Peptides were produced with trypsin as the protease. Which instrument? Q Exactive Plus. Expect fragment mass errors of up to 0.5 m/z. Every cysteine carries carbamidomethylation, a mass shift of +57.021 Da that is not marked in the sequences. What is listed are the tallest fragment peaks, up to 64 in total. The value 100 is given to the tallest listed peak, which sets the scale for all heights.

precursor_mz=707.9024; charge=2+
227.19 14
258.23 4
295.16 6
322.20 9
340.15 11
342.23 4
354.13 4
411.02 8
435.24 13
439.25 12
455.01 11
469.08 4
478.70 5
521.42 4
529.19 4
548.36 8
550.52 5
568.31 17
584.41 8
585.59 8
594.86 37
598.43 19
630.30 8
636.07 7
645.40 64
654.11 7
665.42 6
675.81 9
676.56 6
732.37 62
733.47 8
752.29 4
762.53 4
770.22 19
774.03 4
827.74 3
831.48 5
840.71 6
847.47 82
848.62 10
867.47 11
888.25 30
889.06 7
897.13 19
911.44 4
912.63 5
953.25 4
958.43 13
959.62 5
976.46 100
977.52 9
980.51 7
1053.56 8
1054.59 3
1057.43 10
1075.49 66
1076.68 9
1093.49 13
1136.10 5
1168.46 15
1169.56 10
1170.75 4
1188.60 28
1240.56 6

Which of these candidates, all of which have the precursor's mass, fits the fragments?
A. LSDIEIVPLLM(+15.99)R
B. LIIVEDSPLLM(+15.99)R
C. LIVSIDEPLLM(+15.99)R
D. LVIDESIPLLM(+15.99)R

Candidate B.

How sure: secure
Assigned peaks: 227.19 [b2], 322.20 [b3-H2O or y2], 340.15 [b3], 435.24 [y3], 439.25 [b4], 548.36 [y4], 568.31 [b5], 594.86 [y10++], 645.40 [y5], 665.42 [b6-H2O], 732.37 [y6], 733.47 [y6 13C], 752.29 [b7-H2O], 847.47 [y7], 848.62 [y7 13C], 867.47 [b8], 958.43 [y8-H2O], 959.62 [y8-H2O 13C], 976.46 [y8], 977.52 [y8 13C], 980.51 [b9], 1057.43 [y9-H2O], 1075.49 [y9], 1076.68 [y9 13C], 1093.49 [b10], 1188.60 [y10], 1240.56 [b11]